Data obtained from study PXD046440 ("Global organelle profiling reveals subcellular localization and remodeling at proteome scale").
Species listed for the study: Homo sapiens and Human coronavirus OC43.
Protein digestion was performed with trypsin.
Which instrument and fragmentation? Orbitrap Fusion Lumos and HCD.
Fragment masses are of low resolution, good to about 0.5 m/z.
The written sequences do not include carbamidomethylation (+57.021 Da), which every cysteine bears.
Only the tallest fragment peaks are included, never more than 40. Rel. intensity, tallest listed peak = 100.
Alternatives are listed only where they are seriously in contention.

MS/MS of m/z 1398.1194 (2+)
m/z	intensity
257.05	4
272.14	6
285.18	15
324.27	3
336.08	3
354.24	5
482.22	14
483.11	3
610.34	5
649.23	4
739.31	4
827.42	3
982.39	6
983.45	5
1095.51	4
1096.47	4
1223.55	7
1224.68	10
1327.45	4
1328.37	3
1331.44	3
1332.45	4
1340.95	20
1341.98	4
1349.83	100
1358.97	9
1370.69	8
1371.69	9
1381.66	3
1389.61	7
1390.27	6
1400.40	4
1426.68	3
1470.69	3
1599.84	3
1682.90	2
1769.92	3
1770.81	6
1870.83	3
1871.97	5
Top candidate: HFS[Phospho]QSEETGNEVFGALNEEQPLPR 0.65; else HFSQS[Phospho]EETGNEVFGALNEEQPLPR 0.30
Too few site-determining ions to place the modification firmly.
Organism: Homo sapiens
Fragment assignments (best match):
257.05	4	a2
272.14	6	y2
285.18	15	b2
324.27	3	?
336.08	3	?
354.24	5	b3-H3PO4
482.22	14	y4
483.11	3	y4 iso1
610.34	5	y5
649.23	4	b5-H2O
739.31	4	y6
827.42	3	b7-H3PO4
982.39	6	y8
983.45	5	?
1095.51	4	y9
1096.47	4	?
1223.55	7	y11
1224.68	10	?
1327.45	4	b12-H3PO4
1328.37	3	b12-H3PO4 iso1
1331.44	3	?
1332.45	4	?
1340.95	20	?
1341.98	4	?
1349.83	100	?
1358.97	9	?
1370.69	8	y12
1371.69	9	y12 iso1
1381.66	3	?
1389.61	7	?
1390.27	6	?
1400.40	4	?
1426.68	3	?
1470.69	3	?
1599.84	3	?
1682.90	2	?
1769.92	3	y16
1770.81	6	?
1870.83	3	y17
1871.97	5	?